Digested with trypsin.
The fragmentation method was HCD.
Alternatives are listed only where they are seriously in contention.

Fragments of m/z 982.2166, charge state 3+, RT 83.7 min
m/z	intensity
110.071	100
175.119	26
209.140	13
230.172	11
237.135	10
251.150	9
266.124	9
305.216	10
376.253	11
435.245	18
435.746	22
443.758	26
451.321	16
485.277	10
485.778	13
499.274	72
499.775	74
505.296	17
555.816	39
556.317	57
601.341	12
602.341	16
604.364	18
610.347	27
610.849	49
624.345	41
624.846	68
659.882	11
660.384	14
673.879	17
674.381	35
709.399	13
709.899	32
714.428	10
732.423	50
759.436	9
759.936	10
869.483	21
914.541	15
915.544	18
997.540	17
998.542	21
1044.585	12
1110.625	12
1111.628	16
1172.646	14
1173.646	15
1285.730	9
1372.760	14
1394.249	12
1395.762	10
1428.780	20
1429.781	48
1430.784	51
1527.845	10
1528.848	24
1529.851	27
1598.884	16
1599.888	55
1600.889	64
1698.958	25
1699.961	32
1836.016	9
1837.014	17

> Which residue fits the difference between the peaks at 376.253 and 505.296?
The gap is 129.043, which matches glutamate (E), residue mass 129.043.

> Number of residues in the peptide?
24 amino acid residues.

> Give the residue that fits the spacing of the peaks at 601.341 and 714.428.
The step is 113.087; leucine or isoleucine (L/I) has residue mass 113.084 and matches it.

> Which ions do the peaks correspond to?
m/z 175.119: y1
m/z 601.341: y5
m/z 714.428: y6
m/z 914.541: y8
m/z 1428.780: y13
m/z 1527.845: y14
m/z 1598.884: y15
m/z 376.253: b1
m/z 505.296: b2
m/z 604.364: b3
m/z 732.423: b4
m/z 869.483: b5
m/z 435.245: b5++
m/z 997.540: b6
m/z 499.274: b6++
m/z 1110.625: b7
m/z 555.816: b7++
m/z 624.345: b8++
m/z 673.879: b9++
m/z 709.399: b10++
m/z 1172.646: b19++
m/z 110.071: immonium H
m/z 305.216: cleaved tag
m/z 499.775: b6++ iso1
m/z 915.544: y8 iso1
m/z 1111.628: b7 iso1

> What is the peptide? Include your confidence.
(tmtpro)-AEVQHQLHVAVGSLQESILAQVQR
Estimated confidence: 99%

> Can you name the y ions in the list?
y1, y5, y6, y8, y13, y14 and y15.